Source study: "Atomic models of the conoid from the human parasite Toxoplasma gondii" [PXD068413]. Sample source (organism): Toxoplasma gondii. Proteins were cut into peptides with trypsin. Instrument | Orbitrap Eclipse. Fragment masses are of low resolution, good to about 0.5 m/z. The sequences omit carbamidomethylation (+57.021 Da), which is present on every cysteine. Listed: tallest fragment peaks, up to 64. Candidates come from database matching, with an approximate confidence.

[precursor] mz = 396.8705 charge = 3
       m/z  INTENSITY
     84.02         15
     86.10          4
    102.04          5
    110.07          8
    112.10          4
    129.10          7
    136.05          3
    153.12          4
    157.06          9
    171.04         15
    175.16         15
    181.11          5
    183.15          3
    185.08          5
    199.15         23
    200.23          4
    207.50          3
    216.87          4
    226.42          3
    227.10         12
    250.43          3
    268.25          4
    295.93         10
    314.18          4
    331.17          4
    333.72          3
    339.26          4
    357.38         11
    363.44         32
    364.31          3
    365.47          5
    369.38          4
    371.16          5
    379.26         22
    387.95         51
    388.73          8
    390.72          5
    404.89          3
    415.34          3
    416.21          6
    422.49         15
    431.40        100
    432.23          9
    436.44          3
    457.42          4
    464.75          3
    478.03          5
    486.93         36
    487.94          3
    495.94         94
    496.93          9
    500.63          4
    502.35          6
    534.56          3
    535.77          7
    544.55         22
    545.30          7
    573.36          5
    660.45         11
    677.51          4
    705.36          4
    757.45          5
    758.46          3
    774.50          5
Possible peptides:
  TPESPSASTRR (99%)
Chemical formula: C47H81N17O19 | Calculated mass: 1187.5895 Da | Mass error: +0.2 ppm | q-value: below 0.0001 | Source protein: Kinesin motor domain-containing protein (TGME49_267370, S8EYX5) | Protein positions: 1937-1947 | Precursor neutral mass: 1187.590 Da | Order not shown by the fragments: A7-R10
Fragment matches: 157.06 [y1-H2O]; 171.04 [a2]; 175.16 [y1]; 181.11 [b2-H2O]; 199.15 [b2]; 295.93 [y5++]; 339.26 [y6++]; 363.44 [y10+++]; 387.95 [y7++]; 422.49 [y8-H2O++]; 431.40 [y8++]; 486.93 [y9-H2O++]; 495.94 [y9++]; 544.55 [y10++]; 660.45 [y6-NH3]; 677.51 [y6]; 774.50 [y7]